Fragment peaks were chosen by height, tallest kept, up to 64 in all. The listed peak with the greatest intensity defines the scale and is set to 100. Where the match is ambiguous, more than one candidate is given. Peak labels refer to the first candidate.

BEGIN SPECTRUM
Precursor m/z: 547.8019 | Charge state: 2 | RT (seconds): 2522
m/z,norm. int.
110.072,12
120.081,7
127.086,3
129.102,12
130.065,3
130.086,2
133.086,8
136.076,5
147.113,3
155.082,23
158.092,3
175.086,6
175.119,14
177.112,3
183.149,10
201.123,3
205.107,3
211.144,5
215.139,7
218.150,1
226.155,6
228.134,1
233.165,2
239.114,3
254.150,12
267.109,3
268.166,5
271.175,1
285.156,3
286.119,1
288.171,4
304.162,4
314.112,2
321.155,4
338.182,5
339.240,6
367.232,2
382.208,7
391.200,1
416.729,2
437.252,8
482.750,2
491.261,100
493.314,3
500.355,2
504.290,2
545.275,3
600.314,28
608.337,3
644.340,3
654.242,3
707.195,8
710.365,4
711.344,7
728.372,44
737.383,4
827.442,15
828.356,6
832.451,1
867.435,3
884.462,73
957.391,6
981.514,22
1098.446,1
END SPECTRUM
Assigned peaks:
175.119	y1
338.182	y2
437.252	y3
600.314	y4
728.372	y5
827.442	y6
884.462	y7
981.514	y8
491.261	y8^2
211.144	b2
268.166	b3
367.232	b4
158.092	y1-NH3
321.155	y2-NH3
711.344	y5-NH3
867.435	y7-NH3
482.750	y8-NH3^2
183.149	a2
339.240	a4
127.086	PG-CO internal
155.082	PG internal
228.134	VQ internal
254.150	PGV internal
285.156	GVQ internal
382.208	PGVQ internal
391.200	VQY internal
545.275	PGVQY internal
644.340	PGVQYV internal
136.076	immonium Y
ID: LPGVQYVYR, 99%
Mods: none | Formula: C52H79N13O13 | Error: -2.5 ppm | Explained intensity: 75% | Source protein: Acid phosphatase type 7 (ACP7, Q6ZNF0) | Taxon: Homo sapiens | Order not fixed by the main ion series: none

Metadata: The biological source of the sample is Homo sapiens. Fragmentation mode: HCD.